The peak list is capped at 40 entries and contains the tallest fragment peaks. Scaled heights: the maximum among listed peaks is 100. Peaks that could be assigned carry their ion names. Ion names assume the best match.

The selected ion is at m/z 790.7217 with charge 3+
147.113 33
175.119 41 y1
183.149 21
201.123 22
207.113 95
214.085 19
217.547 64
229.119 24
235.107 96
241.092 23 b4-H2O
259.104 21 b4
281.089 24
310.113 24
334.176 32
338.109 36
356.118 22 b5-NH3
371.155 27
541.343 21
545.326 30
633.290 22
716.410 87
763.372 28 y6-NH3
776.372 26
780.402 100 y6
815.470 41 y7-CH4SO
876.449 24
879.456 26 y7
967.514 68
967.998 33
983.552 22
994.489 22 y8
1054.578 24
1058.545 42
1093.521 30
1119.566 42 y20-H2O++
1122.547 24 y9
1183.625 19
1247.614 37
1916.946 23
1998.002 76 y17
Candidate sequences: {"GGGSNPLEGTQHLQDVPYVM[+15.9949]VR": "probable"}
Formula: C101H160N30O34S
Calculated mass: 2369.1434 Da
Precursor error: -0.1 ppm
Intensity explained: 31%
Backbone bonds with an ion: 7 of 21
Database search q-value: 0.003
Organism: Homo sapiens
Cleavage: one end was not made by the enzyme
Residues whose order the peaks leave open: G1-S4, P6-L13, P17-V21

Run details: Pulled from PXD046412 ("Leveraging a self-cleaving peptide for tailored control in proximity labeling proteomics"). The sample derives from Homo sapiens. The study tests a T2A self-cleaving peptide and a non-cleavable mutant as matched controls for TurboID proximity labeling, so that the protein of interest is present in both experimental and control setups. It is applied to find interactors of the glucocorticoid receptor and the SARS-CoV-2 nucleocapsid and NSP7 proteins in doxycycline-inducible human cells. Experimental condition: material: cells; extract: streptavidin pull-down of biotinylated proteins. Cleaved with trypsin. The instrument in this experiment was Q Exactive HF. Fragment peaks have been charge-reduced to 1+ wherever their charge could be determined.